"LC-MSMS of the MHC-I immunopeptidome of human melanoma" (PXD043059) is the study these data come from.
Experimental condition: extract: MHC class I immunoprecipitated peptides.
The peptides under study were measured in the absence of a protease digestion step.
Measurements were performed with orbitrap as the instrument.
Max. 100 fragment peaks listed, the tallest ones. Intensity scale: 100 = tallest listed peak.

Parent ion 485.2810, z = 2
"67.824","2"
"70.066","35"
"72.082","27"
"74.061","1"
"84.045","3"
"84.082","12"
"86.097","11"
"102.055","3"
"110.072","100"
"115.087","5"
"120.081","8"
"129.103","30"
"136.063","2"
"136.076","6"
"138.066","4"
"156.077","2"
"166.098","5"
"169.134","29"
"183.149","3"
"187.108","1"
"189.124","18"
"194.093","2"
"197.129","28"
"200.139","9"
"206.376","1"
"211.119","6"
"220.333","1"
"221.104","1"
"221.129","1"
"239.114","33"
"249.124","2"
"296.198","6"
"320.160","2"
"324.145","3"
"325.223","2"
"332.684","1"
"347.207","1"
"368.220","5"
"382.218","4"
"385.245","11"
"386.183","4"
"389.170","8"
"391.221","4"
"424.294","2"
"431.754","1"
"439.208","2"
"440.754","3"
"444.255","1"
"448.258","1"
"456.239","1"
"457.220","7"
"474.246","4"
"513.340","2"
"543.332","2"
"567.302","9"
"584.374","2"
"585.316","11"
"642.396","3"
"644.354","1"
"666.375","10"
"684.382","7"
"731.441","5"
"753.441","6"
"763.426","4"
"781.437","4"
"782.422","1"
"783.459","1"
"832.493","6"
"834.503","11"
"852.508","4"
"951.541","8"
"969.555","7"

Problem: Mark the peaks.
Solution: 189.12 -> y2; 385.25 -> y4; 513.34 -> y5; 584.37 -> y6; 731.44 -> y7; 832.49 -> y8; 239.11 -> b2; 386.18 -> b3; 457.22 -> b4; 585.32 -> b5; 781.44 -> b7; 391.22 -> b7++; 440.75 -> b8++; 221.10 -> b2-H2O; 439.21 -> b4-H2O; 567.30 -> b5-H2O; 332.68 -> b6-H2O++; 763.43 -> b7-H2O; 382.22 -> b7-H2O++; 431.75 -> b8-H2O++; 211.12 -> a2; 753.44 -> a7; 969.56 -> precursor; 169.13 -> int PV-CO; 197.13 -> int PV; 200.14 -> int AK; 221.13 -> int TF-CO; 249.12 -> int TF; 296.20 -> int PVV; 320.16 -> int TFA; 325.22 -> int KPV; 347.21 -> int FAK; 424.29 -> int KPVV; 448.26 -> int TFAK; 70.07 -> immonium P; 72.08 -> immonium V; 74.06 -> immonium T; 84.08 -> immonium K-NH3; 110.07 -> immonium H; 120.08 -> immonium F

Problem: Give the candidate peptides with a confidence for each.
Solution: HTFAKPVVA (confidence 99%)

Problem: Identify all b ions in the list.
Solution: b2, b3, b4, b5, b7 and b8.

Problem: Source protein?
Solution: Melanophilin (MLPH, Q9BV36), residues 589 to 597.